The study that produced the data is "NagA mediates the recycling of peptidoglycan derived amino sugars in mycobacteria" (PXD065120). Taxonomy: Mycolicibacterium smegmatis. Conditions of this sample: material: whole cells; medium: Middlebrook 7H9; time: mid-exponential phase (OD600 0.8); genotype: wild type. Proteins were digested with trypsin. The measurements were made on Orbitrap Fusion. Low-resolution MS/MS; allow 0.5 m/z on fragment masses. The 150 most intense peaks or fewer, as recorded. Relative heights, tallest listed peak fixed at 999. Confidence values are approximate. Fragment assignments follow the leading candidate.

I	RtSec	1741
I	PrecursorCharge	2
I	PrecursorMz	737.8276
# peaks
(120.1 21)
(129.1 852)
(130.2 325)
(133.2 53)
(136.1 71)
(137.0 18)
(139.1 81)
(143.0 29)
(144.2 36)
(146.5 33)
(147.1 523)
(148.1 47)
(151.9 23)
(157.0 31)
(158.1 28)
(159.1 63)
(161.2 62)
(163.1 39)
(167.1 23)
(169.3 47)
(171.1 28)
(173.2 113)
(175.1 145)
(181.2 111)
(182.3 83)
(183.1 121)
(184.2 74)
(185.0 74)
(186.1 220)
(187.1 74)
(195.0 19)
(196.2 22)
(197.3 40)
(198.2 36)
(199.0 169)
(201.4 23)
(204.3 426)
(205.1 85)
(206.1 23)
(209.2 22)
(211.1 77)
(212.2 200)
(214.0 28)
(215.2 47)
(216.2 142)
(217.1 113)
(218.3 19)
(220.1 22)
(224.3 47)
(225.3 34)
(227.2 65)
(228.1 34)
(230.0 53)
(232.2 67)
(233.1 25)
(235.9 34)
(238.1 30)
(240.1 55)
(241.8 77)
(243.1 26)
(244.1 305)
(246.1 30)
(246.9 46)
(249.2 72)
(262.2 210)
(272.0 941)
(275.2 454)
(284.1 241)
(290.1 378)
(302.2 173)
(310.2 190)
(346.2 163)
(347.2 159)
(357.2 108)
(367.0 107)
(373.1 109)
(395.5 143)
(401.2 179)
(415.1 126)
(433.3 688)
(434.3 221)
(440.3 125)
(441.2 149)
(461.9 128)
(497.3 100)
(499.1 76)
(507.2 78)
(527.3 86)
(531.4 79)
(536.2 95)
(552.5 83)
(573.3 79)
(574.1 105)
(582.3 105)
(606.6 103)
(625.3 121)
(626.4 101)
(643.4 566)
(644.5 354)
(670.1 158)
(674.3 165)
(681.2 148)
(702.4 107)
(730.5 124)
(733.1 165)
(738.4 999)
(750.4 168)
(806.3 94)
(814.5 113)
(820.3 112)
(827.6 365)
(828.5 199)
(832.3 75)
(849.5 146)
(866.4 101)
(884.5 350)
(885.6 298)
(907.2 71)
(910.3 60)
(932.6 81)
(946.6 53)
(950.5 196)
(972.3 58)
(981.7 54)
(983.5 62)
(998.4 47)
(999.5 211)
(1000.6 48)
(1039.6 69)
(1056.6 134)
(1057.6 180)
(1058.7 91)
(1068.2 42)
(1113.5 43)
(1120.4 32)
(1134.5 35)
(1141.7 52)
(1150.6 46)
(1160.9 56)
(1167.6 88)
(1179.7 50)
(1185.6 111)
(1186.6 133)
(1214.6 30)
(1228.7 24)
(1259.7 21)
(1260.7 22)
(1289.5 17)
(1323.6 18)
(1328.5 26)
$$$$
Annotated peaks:
147.1  y1 +K
204.3  y2 +G
275.2  y3 +A
346.2  y4 +A
433.3  y5 +S
643.4  y7 +PI
730.5  y8 +S
827.6  y9 +P
884.5  y10 +G
999.5  y11 +D
1056.6  y12 +G
1185.6  y13 +E
290.1  b2 +EC(cam)
832.3  b8
129.1  y1-H2O
186.1  y2-H2O
1039.6  y12-NH3
1167.6  y13-H2O
272.0  b2-H2O
401.2  b3-H2O
573.3  b5-H2O
262.2  a2
434.3  y5 M+1
828.5  y9 M+1
1000.6  y11 M+1
Putative peptide: EC(cam)EGDGPSPISAAGK
Est. probability: 0.99
Precursor mass error: +0.1 ppm | Share of listed intensity explained: 40% | Cleavages seen: 12 of 14 | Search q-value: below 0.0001 | Taxon: Mycolicibacterium smegmatis | Observed mass: 1473.641 Da | Order not fixed by the main ion series: E1-C2, P9-I10